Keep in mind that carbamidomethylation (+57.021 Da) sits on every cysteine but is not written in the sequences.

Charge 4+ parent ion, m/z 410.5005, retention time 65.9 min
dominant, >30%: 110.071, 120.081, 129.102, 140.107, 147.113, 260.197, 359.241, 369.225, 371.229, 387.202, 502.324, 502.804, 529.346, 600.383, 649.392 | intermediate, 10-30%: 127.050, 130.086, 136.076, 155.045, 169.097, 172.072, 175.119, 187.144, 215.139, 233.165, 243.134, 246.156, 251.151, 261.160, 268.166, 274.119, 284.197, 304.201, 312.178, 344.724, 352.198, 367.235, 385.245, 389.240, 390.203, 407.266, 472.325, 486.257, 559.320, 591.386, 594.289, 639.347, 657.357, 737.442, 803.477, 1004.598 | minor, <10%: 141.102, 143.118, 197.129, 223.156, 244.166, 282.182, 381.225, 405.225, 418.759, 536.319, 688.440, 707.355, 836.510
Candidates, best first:
1. VK[Propionyl]TLHPAVHAGILAR - very likely
Elemental formula: C75H127N23O18 | Explained intensity: 38% | Order not fixed by the main ion series: V1-K2, P6-A7
Matched peaks: y1 +R 175.119; y2 +A 246.156; y3 +L 359.241; y4 +I 472.325; y5 +G 529.346; y6 +A 600.383; y7 +H 737.442; y7^2 369.225; y8 +V 836.510; y8^2 418.759; y10 +PA 1004.598; y10^2 502.804; y11^3 +H 381.225; b2 +VK[Propionyl] 284.197; b3 +T 385.245; b7 803.477; b3-H2O 367.235; int(PAV) 268.166; int(TLH) 352.198; int(HPAV) 405.225; int(K[Propionyl]TLH) 536.319; imm H 110.071

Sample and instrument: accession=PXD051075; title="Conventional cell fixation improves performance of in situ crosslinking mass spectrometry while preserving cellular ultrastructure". Organisms in this study: Escherichia coli and Homo sapiens. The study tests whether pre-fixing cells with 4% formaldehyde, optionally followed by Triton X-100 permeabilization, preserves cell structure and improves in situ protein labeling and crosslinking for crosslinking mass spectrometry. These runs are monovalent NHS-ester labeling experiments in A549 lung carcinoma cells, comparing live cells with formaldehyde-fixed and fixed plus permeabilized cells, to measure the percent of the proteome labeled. Sample conditions: strain: A549; material: cells; treatment: 4% formaldehyde fixation; dose: 1 mM labeling reagent; time: 30 min labeling; medium: Ham's F-12K with 10% FBS. Enzyme: trypsin. The mass spectrometer used was Orbitrap Eclipse, with HCD as the fragmentation method.